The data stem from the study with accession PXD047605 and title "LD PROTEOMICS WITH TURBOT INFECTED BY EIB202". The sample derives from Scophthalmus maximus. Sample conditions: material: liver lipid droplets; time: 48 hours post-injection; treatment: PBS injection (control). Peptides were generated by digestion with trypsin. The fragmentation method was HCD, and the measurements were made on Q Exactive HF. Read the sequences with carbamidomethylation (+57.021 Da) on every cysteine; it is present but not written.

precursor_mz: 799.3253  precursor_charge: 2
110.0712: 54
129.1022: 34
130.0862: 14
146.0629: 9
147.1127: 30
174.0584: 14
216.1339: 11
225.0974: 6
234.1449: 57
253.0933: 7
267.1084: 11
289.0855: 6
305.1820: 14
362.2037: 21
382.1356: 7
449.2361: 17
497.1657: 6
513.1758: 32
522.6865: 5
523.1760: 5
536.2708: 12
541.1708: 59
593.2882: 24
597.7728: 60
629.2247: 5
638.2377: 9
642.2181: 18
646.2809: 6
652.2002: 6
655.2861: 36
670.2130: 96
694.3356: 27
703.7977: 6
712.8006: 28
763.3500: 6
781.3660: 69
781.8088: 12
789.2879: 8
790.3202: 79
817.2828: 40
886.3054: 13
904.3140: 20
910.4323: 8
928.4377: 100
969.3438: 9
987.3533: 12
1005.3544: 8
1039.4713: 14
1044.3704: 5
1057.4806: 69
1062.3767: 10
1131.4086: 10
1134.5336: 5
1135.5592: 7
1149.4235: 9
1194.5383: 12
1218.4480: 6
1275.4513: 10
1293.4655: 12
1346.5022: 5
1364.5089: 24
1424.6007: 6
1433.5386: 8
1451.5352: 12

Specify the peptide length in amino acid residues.
The peptide is 15 residues long.

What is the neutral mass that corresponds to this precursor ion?
1596.636 Da, the result of (m/z minus 1.00728) times 2.

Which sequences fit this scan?
[Acetyl]-MDDHEFSTGSSGASK
Est. probability: 99%

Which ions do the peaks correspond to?
ion	m/z
y1 +K	147.1127
y2 +S	234.1449
y3 +A	305.1820
y4 +G	362.2037
y5 +S	449.2361
y6 +S	536.2708
y7 +G	593.2882
y8 +T	694.3356
y9 +S	781.3660
y10 +F	928.4377
y11 +E	1057.4806
y12 +H	1194.5383
y12^2+	597.7728
y13^2+ +D	655.2861
y14 +D	1424.6007
y14^2+	712.8006
b1 +[Acetyl]-M	174.0584
b2 +D	289.0855
b4 +DH	541.1708
b5 +E	670.2130
b6 +F	817.2828
b7 +S	904.3140
b8 +T	1005.3544
b9 +G	1062.3767
b10 +S	1149.4235
b12 +SG	1293.4655
b13 +A	1364.5089
b14 +S	1451.5352
y1-H2O	129.1022
y1-NH3	130.0862
y2-H2O	216.1339
y10-H2O	910.4323
y11-H2O	1039.4713
y13-H2O^2+	646.2809
y14-H2O^2+	703.7977
b5-H2O	652.2002
b7-H2O	886.3054
b8-H2O	987.3533
b9-H2O	1044.3704
b9-H2O^2+	522.6865
b10-H2O	1131.4086
b11-H2O	1218.4480
b12-H2O	1275.4513
b12-H2O^2+	638.2377
b13-H2O	1346.5022
b14-H2O	1433.5386
a1	146.0629
a4	513.1758
a5	642.2181
a6	789.2879
parent-H2O^2+	790.3202
int(DH-CO)	225.0974
int(DH)	253.0933
int(HE)	267.1084
int(DHE)	382.1356
int(DDHE)	497.1657
immonium H	110.0712

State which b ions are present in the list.
b1, b2, b4, b5, b6, b7, b8, b9, b10, b12, b13 and b14.

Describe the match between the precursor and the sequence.
With a calculated m/z of 799.3254, the error comes to -0.1 ppm.

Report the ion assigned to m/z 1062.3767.
The ion at m/z 1062.3767 is b9, corresponding to the first 9 residues (MDDHEFSTG), charge 1+.